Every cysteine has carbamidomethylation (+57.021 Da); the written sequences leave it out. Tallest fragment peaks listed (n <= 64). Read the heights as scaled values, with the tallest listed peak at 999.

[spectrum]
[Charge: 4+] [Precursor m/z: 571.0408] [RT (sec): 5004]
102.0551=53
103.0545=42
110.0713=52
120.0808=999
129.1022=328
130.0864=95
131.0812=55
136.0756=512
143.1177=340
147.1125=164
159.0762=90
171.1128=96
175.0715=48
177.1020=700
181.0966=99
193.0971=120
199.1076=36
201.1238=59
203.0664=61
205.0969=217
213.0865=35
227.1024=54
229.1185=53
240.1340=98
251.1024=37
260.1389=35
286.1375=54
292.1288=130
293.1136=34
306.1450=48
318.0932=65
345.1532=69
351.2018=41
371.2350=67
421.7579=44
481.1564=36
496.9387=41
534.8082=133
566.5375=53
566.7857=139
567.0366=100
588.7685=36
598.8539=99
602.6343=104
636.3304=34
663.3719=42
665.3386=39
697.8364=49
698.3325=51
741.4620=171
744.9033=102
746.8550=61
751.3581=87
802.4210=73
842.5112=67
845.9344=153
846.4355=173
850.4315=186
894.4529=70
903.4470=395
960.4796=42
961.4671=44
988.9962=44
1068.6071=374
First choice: GFTGIDSDYEKPETPERVLK
Probability: 0.99
Alternatives: -
Explained intensity: 84%; Protein: Bifunctional 3'-phosphoadenosine 5'-phosphosulfate synthase 2 (PAPSS2, O95340); Residues: 174-193; Neutral mass: 2280.134 Da; Order taken from the database: G1-F2, G4-I5, P12-E13, P15-L19
Annotation: imm E (102.0551), imm F (120.0808), y1-H2O (129.1022), y1-NH3 (130.0864), int(TG-CO) (131.0812), imm Y (136.0756), int(GI-CO) (143.1177), y1 (147.1125), int(TG) (159.0762), int(GI) (171.1128), int(DS-CO) (175.0715), a2 (177.1020), int(TP-H2O) (181.0966), int(TP) (199.1076), int(ID-CO) (201.1238), int(DS) (203.0664), b2 (205.0969), int(PE) (227.1024), int(ID) (229.1185), int(GID) (286.1375), int(YE) (293.1136), b3 (306.1450), int(DSD) (318.0932), b4-H2O (345.1532), y6++ (371.2350), y7++ (421.7579), int(DSDY) (481.1564), y12+++ (496.9387), y9++ (534.8082), parent-H2O++++ (566.5375), parent-NH3++++ (566.7857), parent-NH3++++ isotope (567.0366), y10++ (598.8539), y15+++ (602.6343), y11++ (663.3719), y6 (741.4620), y12++ (744.9033), y13++ (802.4210), y7 (842.5112), y14++ (845.9344), y14++ isotope (846.4355), y15-H2O++ (894.4529), y15++ (903.4470), y9 (1068.6071)

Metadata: Organism(s): Homo sapiens. Experimental condition: method: Q Exactive, LC-MS/MS. The peptides come from proteins digested with trypsin. The fragmentation method was HCD.